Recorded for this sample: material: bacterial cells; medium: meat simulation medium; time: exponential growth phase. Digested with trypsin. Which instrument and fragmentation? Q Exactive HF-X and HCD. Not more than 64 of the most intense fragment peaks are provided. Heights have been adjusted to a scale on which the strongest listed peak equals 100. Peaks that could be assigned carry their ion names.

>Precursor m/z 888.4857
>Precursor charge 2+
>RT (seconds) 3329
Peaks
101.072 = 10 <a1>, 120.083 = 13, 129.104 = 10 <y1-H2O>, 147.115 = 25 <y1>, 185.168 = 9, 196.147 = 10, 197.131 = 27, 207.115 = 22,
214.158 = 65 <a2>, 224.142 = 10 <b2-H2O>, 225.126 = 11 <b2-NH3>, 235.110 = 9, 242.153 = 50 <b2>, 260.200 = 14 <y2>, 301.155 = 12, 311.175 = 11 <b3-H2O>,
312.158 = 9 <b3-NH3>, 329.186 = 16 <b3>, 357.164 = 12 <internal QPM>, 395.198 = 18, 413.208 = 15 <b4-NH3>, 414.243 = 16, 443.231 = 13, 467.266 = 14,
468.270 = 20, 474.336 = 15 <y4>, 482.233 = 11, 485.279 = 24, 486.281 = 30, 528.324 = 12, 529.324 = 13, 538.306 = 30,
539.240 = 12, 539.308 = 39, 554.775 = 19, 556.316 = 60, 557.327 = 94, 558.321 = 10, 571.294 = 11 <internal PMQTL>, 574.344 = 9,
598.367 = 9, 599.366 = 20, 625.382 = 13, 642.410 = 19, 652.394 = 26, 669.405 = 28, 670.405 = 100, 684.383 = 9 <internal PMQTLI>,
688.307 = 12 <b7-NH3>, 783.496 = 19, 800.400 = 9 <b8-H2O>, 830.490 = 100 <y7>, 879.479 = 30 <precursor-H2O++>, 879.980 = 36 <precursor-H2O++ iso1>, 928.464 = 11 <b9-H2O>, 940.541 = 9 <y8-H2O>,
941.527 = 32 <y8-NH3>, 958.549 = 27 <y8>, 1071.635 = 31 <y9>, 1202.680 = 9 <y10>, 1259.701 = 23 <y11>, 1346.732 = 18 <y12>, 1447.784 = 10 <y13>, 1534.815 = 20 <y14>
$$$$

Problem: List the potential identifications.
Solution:
- QLSTSGMIQPMQTLIK | confident, 99%

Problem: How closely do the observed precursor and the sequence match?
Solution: The computed m/z is 888.4733; the error is therefore +13.9 ppm.

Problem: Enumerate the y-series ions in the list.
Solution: y1, y2, y4, y7, y8, y9, y10, y11, y12, y13 and y14.

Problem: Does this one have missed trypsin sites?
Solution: It has none.